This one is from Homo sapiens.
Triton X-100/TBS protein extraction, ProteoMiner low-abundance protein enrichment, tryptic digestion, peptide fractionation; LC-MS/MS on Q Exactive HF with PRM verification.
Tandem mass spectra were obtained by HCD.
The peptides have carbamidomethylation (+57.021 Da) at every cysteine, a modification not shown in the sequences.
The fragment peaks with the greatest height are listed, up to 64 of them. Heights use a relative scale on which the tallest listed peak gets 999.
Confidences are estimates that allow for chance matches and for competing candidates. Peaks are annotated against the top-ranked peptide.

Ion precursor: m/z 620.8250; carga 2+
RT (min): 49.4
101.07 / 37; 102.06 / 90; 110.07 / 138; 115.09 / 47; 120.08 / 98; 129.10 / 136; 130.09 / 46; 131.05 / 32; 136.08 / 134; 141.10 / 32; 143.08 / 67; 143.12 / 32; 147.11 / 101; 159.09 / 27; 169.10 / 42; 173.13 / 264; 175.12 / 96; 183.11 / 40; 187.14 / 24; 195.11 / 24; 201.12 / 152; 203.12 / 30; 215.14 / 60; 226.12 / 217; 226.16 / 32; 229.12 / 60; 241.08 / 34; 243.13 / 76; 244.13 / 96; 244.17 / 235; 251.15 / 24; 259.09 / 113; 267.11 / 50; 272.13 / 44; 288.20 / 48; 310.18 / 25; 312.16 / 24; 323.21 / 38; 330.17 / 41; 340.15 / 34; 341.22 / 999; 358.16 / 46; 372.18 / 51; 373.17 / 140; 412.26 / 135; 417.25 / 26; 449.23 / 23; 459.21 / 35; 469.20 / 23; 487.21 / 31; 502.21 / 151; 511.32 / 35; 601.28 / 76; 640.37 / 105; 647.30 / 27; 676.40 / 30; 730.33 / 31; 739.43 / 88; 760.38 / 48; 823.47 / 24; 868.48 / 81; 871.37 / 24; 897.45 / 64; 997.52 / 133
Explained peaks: 147.11: y1+, 244.17: y2+, 341.22: y3+, 412.26: y4+, 511.32: y5+, 640.37: y6+, 739.43: y7+, 868.48: y8+, 997.52: y9+, 131.05: b1+, 244.13: b2+, 373.17: b3+, 502.21: b4+, 601.28: b5+, 730.33: b6+, 129.10: y1-H2O+, 130.09: y1-NH3+, 226.16: y2-H2O+, 323.21: y3-H2O+, 226.12: b2-H2O+, 141.10: int. AP-CO, 169.10: int. AP, 195.11: int. PP, 201.12: int. EV-CO, 215.14: int. IE-CO, 229.12: int. EV, 241.08: int. EE-H2O, 243.13: int. IE, 259.09: int. EE, 340.15: int. EEV-H2O, 358.16: int. EEV, 372.18: int. IEE, 487.21: int. EEVE, 102.06: imm E
Proposed sequence: [Carbamyl]-SIEEVEVAPPK
Reliability: very high
Next best: none in contention
PTMs: carbamylation on the N-terminus; Elemental formula: C54H89N13O20; Theoretical neutral mass: 1239.6347 Da; Mass error: +0.6 ppm; Matched intensity: 70%; Precursor neutral mass: 1239.635 Da; Order not shown by the fragments: none